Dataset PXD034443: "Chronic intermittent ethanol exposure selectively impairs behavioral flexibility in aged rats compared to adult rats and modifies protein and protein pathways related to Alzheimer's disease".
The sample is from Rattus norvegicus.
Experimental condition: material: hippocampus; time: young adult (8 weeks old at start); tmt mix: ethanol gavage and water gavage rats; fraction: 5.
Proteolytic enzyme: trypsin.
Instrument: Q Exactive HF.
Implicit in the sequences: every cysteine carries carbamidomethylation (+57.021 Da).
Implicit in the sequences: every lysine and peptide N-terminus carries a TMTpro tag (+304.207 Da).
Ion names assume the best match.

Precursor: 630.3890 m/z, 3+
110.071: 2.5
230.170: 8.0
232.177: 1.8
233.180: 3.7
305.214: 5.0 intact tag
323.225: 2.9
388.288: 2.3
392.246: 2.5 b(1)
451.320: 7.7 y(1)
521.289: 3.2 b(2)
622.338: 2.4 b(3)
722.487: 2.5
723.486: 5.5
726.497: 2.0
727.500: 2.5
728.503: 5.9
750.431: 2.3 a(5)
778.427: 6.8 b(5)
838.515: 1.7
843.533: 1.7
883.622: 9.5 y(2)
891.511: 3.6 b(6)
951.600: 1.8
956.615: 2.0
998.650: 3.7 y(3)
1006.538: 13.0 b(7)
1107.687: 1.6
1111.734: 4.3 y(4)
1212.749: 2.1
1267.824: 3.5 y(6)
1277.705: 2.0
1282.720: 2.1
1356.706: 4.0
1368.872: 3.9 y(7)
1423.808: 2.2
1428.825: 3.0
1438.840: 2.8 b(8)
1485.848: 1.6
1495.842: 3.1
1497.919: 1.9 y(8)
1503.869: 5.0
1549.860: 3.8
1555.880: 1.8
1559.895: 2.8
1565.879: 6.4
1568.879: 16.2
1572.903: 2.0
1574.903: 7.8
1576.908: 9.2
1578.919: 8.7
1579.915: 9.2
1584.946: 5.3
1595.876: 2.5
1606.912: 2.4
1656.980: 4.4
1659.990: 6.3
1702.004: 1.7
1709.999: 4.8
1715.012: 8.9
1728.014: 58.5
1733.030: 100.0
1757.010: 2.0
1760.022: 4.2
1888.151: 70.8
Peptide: SETGVLDKK
Reliability: high, 90%
Modifications: only the fixed ones
Molecular formula: C65[13C]21H148N14[15N]6O25
Explained intensity: 16%
Cleavages seen: 7 of 8
Organism: Rattus norvegicus
Measured neutral mass: 1888.145 Da
Order not shown by the fragments: G4-V5